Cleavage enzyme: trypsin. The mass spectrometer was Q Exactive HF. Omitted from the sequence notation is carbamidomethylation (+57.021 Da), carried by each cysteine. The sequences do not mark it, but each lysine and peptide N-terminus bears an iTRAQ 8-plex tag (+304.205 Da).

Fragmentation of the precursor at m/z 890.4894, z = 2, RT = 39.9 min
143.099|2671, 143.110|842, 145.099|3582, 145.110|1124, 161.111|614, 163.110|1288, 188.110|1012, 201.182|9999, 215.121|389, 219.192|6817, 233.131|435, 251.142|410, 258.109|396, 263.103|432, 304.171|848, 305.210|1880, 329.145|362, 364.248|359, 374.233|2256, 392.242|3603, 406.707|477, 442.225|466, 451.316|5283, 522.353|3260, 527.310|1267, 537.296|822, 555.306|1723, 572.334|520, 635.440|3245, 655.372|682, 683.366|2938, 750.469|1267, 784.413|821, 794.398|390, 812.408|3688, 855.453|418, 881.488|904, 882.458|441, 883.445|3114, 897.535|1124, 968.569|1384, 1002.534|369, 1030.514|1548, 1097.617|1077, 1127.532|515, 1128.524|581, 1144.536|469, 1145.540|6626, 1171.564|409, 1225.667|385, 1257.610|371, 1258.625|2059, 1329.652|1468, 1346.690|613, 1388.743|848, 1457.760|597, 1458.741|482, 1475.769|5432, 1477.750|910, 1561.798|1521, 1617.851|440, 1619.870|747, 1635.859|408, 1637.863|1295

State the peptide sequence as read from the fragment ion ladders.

For precursor m/z 890.4894 and charge 2+: neutral mass 1778.964 Da.

y series, read from the C-terminus, starting from water plus a proton (19.018):
y1 451.316: +432.298 = K(+304.21)
y2 522.353: +71.037 = A
y3 635.440: +113.087 = L/I
y4 750.469: +115.029 = D
y5 897.535: +147.066 = F
y6 968.569: +71.034 = A
y7 1097.617: +129.048 = E
y8 1225.667: +128.050 = Q
y9 1388.743: +163.076 = Y
End of the y ladder to MH+: 391.23 = S with the terminal +304.21

b ions read from the N-terminal end; the starting point is a proton (1.007):
b1 392.242: +391.235 = S with the terminal +304.21
b2 555.306: +163.064 = Y
b3 683.366: +128.060 = Q
b4 812.408: +129.042 = E
b5 883.445: +71.037 = A
b6 1030.514: +147.069 = F
b7 1145.540: +115.026 = D
b8 1258.625: +113.085 = L/I
b9 1329.652: +71.027 = A
From the last b ion to the whole peptide (MH+, less water): 432.31 = K(+304.21)

The peptide comes out as SYQEAFDIAK, calculated mass 1778.966 Da. The mass differences alone cannot distinguish L from I.

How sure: 99%
Identified fragments: internal QE (258.109); internal FD (263.103); tag ion (305.210); internal QEA (329.145); a1 (364.248); b1 (392.242); y1 (451.316); y2 (522.353); a2 (527.310); b2-H2O (537.296); b2 (555.306); y3 (635.440); a3 (655.372); b3 (683.366); y4 (750.469); a4 (784.413); b4-H2O (794.398); b4 (812.408); a5 (855.453); p-H2O++ (881.488); b5 (883.445); y5 (897.535); y6 (968.569); b6 (1030.514); y7 (1097.617); b7-H2O (1127.532); b7-NH3 (1128.524); b7 (1145.540); y8 (1225.667); b8 (1258.625); b9 (1329.652); y9 (1388.743)